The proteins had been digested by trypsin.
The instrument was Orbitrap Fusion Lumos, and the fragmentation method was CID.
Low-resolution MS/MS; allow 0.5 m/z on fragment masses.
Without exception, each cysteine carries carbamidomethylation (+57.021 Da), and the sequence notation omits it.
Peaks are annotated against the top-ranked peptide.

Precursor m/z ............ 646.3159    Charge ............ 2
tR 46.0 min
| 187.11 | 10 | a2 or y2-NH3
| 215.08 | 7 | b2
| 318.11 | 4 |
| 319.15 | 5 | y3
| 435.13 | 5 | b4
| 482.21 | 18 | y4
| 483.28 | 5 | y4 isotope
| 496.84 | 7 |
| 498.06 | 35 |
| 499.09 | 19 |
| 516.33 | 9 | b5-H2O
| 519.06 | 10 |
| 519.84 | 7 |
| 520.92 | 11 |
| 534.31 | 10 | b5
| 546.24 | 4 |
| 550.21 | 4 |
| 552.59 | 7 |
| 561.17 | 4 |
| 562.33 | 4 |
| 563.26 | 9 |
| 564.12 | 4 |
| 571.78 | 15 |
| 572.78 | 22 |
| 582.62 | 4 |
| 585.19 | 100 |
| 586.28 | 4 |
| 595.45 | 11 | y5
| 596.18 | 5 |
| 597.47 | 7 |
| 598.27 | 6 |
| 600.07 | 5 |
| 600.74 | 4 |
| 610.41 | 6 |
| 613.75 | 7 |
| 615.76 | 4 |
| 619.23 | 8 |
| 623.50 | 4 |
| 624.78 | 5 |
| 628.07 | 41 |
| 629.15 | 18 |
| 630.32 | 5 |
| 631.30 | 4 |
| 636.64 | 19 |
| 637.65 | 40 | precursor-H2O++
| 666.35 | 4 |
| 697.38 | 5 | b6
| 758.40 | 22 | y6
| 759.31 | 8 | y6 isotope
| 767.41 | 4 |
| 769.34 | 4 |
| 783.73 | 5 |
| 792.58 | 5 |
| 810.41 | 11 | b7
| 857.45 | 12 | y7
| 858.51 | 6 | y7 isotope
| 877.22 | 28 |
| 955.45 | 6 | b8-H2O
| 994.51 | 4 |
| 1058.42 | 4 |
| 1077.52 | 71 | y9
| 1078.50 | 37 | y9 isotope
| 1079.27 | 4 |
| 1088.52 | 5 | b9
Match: TLGM[+31.9898]VYIYDGK (85%)
PTMs: dioxidation on M4 | Elemental formula: C58H90N12O19S | Monoisotopic mass: 1290.6166 Da | Precursor mass error: +0.5 ppm | Explained intensity: 39% | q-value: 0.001 | Source protein: Integrin alpha-V (ITGAV, P06756) | Residues: 279-289 | Taxon: Homo sapiens | Stretches of unproven order: T1-L2, G3-M4, G10-K11